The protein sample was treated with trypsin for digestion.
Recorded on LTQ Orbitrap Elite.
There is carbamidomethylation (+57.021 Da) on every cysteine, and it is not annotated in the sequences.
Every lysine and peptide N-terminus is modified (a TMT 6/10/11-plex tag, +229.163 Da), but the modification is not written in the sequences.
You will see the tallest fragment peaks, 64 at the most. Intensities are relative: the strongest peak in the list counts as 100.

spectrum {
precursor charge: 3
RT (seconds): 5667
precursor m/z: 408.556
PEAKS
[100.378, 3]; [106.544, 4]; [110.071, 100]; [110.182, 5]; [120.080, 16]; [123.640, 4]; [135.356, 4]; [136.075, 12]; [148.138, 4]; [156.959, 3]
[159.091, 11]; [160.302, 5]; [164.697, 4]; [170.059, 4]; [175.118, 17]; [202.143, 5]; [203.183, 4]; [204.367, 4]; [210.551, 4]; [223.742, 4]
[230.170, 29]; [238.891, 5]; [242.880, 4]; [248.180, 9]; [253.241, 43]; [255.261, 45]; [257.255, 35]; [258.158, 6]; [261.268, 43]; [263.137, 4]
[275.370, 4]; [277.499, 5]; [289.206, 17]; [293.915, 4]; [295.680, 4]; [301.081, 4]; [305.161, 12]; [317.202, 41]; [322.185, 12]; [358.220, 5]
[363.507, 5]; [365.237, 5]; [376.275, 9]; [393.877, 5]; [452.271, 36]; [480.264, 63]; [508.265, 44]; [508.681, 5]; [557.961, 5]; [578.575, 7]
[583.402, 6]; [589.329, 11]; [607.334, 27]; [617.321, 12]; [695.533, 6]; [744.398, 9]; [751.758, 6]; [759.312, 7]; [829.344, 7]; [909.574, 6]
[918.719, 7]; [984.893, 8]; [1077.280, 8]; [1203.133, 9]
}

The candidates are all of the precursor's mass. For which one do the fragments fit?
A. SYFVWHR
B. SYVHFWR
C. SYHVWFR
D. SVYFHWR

Option: C; peptide: SYHVWFR. In terms of matched b and y ions, the counts are 4 for A, 5 for B, 8 for C and 2 for D.

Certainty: almost certain
Annotation: 110.071 = imm H; 480.264 = b2; 508.265 = y3; 317.202 = b1; 452.271 = a2; 230.170 = intact tag; 607.334 = y4; 175.118 = y1; 289.206 = a1; 120.080 = imm F; 322.185 = y2; 617.321 = b3; 136.075 = imm Y; 305.161 = y2-NH3; 589.329 = a3; 159.091 = imm W; 744.398 = y5